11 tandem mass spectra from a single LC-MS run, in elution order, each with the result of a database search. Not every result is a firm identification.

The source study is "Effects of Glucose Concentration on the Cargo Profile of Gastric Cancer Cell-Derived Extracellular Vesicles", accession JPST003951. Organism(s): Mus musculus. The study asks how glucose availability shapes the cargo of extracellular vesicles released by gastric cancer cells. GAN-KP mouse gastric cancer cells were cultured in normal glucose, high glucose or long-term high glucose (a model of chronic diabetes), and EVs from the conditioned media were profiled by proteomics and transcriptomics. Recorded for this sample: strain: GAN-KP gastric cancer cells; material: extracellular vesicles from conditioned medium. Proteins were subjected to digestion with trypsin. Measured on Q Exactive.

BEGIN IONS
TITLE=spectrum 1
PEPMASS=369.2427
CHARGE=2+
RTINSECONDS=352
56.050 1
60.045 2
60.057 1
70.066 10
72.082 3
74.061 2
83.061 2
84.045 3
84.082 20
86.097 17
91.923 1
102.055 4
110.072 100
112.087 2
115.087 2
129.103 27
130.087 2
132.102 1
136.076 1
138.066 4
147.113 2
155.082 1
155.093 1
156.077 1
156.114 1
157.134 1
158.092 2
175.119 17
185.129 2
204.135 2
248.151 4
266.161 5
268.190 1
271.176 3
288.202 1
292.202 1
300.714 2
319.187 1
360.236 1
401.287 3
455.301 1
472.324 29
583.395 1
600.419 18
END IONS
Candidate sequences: no peptide assigned

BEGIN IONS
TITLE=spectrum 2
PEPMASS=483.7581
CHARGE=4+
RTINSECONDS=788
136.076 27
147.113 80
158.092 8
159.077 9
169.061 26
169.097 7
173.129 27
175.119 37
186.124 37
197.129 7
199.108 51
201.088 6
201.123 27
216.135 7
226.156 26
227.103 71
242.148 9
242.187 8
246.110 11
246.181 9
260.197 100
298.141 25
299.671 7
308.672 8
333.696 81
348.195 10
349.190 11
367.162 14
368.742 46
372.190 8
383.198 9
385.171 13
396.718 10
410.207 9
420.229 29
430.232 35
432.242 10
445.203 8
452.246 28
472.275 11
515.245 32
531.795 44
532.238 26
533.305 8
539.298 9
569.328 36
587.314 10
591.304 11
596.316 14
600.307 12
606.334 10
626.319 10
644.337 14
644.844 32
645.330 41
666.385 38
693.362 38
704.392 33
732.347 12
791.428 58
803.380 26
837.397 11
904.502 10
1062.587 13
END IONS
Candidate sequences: {"GKGGVTGSPEASISGSKGDLK": 0.99}
Calculated mass: 1930.9960 Da
Matched intensity: 37%
Order not fixed by the main ion series: G1-K2, G3-S8, A11-I13, G15-K17, G18-D19
Peak labels:
ion	m/z
y1	147.113
b2-NH3	169.097
b2	186.124
y2-H2O	242.187
internal TGS	246.110
y2	260.197
internal PEA	298.141
internal SPEA	385.171
y13^3+	430.232
y4	432.242
y11^2+	531.795
b7-H2O	539.298
y12-H2O^2+	587.314
y12^2+	596.316
b8	644.337
y13^2+	644.844
y7	704.392
y8	791.428
y11	1062.587

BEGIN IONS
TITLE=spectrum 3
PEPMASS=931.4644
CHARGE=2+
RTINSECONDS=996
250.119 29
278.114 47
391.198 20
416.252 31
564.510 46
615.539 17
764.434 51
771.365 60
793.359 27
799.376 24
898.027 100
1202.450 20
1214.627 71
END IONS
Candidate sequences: {"NYLEQPGKEC(cam)VQPATK": 0.90}
Calculated mass: 1860.9040 Da
Matched intensity: 41%
Order not fixed by the main ion series: N1-Y2, E4-Q5, P6-Q12, P13-K16
Peak labels:
ion	m/z
a2	250.119
b2	278.114
b3	391.198
y4	416.252
b14-NH3^2+	799.376
y11	1214.627

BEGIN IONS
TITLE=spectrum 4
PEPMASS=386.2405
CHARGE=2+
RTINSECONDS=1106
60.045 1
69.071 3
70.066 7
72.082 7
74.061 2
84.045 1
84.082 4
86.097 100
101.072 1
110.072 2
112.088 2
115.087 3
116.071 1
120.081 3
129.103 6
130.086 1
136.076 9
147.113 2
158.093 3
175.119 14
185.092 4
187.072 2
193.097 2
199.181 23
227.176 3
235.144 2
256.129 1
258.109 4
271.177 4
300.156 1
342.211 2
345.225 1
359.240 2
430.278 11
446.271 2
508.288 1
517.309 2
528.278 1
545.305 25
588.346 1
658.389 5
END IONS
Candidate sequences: {"IIDAALR": 0.90}
Calculated mass: 770.4650 Da
Matched intensity: 74%
Order not fixed by the main ion series: A5-L6
Peak labels:
ion	m/z
imm L/I	86.097
imm R-NH3	112.088
y1-NH3	158.093
y1	175.119
internal DA	187.072
a2	199.181
b2	227.176
internal DAA	258.109
y2-NH3	271.177
internal IDA	300.156
y3-NH3	342.211
y3	359.240
y4	430.278
y5-NH3	528.278
y5	545.305
y6	658.389

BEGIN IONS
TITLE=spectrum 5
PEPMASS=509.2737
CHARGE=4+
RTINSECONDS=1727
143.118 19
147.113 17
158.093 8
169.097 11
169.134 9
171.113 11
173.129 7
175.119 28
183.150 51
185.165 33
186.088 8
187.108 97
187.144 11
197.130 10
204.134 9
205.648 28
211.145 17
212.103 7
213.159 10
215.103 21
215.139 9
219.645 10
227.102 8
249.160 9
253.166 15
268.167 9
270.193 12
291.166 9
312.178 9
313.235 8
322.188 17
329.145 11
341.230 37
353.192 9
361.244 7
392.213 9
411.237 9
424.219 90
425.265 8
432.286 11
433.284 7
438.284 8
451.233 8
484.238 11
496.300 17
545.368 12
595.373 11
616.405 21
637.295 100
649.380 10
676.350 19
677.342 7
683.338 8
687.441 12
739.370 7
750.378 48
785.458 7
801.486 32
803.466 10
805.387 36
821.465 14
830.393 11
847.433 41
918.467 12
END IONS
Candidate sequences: unidentified

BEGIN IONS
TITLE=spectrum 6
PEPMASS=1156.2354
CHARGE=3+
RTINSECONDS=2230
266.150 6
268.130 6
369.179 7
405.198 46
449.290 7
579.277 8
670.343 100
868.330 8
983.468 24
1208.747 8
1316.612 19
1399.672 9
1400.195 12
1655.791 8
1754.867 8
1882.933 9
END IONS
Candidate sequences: {"VLVHPPQDGEDEPELVQKETATAPTDPPAPTST": 0.90}
Calculated mass: 3465.6787 Da
Matched intensity: 83%
Order not fixed by the main ion series: V1-H4, P5-E12, P13-L15, K18-A23, P24-D26, P27-A29, P30-T33
Peak labels:
ion	m/z
internal PPA	266.150
y4	405.198
b4	449.290
internal PTDPPA	579.277
y7	670.343
y10	983.468
b12	1316.612
b15	1655.791
b16	1754.867
b17	1882.933

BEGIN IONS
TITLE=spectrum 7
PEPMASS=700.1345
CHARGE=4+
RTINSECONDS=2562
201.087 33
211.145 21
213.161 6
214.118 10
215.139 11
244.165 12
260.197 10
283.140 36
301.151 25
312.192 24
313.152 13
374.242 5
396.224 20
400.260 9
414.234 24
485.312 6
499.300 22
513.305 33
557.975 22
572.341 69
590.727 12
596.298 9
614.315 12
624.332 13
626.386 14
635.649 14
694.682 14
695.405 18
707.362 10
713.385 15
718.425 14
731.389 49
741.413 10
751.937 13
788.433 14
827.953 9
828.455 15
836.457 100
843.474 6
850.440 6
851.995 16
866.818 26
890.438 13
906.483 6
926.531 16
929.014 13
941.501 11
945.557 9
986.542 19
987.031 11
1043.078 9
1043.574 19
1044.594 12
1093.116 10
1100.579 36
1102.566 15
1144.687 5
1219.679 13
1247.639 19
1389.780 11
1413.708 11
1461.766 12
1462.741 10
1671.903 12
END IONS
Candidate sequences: no peptide assigned

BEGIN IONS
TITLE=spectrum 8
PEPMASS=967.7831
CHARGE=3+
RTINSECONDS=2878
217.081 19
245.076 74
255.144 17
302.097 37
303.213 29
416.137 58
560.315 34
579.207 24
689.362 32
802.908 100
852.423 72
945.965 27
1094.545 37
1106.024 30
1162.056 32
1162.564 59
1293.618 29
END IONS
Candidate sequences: {"DEGNYLDDALMKQDAQELYEAGEKR": 0.90}
Calculated mass: 2900.3134 Da
Matched intensity: 79%
Order not fixed by the main ion series: D1-E2, L6-D14, A15-Q16, E17-L18, A21-E23, K24-R25
Peak labels:
ion	m/z
a2	217.081
b2	245.076
b3	302.097
y2	303.213
b4	416.137
y5	560.315
b5	579.207
y6	689.362
y7	852.423
y16-H2O^2+	945.965
y9	1094.545
y20^2+	1162.056
y20^2+ M+1	1162.564
y11	1293.618

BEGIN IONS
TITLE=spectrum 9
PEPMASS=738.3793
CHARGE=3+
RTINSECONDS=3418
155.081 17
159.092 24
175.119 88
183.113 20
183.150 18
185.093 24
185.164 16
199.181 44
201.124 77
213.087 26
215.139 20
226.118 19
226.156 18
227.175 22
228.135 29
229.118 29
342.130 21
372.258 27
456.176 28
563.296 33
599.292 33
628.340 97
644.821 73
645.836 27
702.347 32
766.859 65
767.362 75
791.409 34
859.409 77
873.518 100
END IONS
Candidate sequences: no reliable match

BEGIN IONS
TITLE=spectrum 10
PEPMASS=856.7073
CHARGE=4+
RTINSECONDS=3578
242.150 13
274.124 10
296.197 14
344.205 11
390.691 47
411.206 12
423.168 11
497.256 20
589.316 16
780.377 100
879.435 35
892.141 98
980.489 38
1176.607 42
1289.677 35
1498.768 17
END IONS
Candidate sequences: no confident match

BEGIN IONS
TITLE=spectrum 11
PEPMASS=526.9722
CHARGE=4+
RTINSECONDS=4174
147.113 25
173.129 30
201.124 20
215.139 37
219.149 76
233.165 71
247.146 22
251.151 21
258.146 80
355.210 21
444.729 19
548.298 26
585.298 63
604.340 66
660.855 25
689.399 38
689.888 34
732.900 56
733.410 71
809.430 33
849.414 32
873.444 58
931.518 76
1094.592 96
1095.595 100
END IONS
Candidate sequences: not identified